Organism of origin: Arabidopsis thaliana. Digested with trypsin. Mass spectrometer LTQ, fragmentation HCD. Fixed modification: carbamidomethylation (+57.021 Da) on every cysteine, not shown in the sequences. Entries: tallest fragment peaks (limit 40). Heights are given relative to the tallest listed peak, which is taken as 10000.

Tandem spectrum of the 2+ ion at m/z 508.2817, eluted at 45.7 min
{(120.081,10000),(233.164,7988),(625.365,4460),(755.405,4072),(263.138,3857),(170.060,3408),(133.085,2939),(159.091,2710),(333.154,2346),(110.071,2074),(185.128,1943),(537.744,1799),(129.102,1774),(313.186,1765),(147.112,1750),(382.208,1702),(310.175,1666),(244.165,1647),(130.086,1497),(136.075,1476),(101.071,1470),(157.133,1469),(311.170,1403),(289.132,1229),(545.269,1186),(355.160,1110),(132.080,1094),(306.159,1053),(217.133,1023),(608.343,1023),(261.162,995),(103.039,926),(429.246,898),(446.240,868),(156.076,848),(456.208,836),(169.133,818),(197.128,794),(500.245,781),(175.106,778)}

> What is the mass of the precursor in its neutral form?
Taking the proton mass 1.00728 off the m/z and then multiplying by 2 gives 1014.549 Da.

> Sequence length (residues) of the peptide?
8 amino acid residues.

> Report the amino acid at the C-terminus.
Residue: lysine (K).

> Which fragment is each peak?
147.112: y1+ +K | 310.175: y2+ +Y | 608.343: y5+ +NAL | 755.405: y6+ +F | 261.162: b2+ +FI | 129.102: y1-H2O+ | 130.086: y1-NH3+ | 233.164: a2+ | 333.154: int. FNA | 446.240: int. IFNA | 120.081: imm. F | 136.075: imm. Y

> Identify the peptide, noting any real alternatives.
FIFNALYK
Estimated confidence: very strong, 98%
Other possibilities: n/a
Likely interfering peptide: LGPNYLQLPVNAPK/3 at m/z 508.63, with 244.165: y2+ | 382.208: b4+ | 429.246: y4+ | 545.269: b5+ | 625.365: y6+